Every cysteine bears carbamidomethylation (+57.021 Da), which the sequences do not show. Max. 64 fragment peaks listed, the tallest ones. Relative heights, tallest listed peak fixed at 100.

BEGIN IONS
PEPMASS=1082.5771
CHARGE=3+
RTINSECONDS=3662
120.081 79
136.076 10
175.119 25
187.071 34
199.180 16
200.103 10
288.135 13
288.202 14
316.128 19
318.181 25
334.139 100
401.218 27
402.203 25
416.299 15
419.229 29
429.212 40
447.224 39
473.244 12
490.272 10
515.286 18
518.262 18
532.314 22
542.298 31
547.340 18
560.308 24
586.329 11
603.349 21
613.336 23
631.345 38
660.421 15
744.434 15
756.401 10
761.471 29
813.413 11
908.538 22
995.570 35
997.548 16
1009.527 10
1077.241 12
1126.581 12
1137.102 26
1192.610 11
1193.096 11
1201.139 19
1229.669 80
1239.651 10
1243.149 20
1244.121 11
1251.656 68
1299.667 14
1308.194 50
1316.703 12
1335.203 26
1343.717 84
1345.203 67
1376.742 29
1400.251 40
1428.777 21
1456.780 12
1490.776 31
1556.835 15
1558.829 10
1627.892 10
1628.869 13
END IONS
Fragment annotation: 175.119 = y(1) +R; 288.202 = y(2) +L; 416.299 = y(3) +K; 547.340 = y(4) +M; 660.421 = y(5) +L; 761.471 = y(6) +T; 908.538 = y(7) +F; 995.570 = y(8) +S; 1229.669 = y(10) +FS; 1376.742 = y(11) +F; 1490.776 = y(12) +N; 1137.102 = y(19)^2+; 1201.139 = y(20)^2+ +Q; 1251.656 = y(21)^2+ +T; 1308.194 = y(22)^2+ +L; 1343.717 = y(23)^2+ +A; 1400.251 = y(24)^2+ +L; 1456.780 = y(25)^2+ +L; 1558.829 = y(27)^2+ +GF; 187.071 = b(2) +EG; 334.139 = b(3) +F; 447.224 = b(4) +L; 560.308 = b(5) +L; 631.345 = b(6) +A; 744.434 = b(7) +L; 1428.777 = b(13); 1556.835 = b(14) +Q; 1627.892 = b(15) +A; 1192.610 = y(20)-NH3^2+; 1299.667 = y(22)-NH3^2+; 1335.203 = y(23)-NH3^2+; 316.128 = b(3)-H2O; 429.212 = b(4)-H2O; 542.298 = b(5)-H2O; 613.336 = b(6)-H2O; 419.229 = a(4); 532.314 = a(5); 603.349 = a(6); 200.103 = internal-QA; 318.181 = internal-GFL; 120.081 = immonium F
Proposed sequence: EGFLLALTQGREIQAQNFFSSFTLMKLR (confidence 99%)
PTMs: none; Theoretical neutral mass: 3244.7067 Da; Precursor mass error: +0.9 ppm; Explained intensity: 77%; Cleavages seen: 23 of 27; Species: Homo sapiens; Order taken from the database: G10-I13, F19-S20

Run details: Origin (species): Homo sapiens. The proteins had been digested by trypsin. Acquired with HCD fragmentation.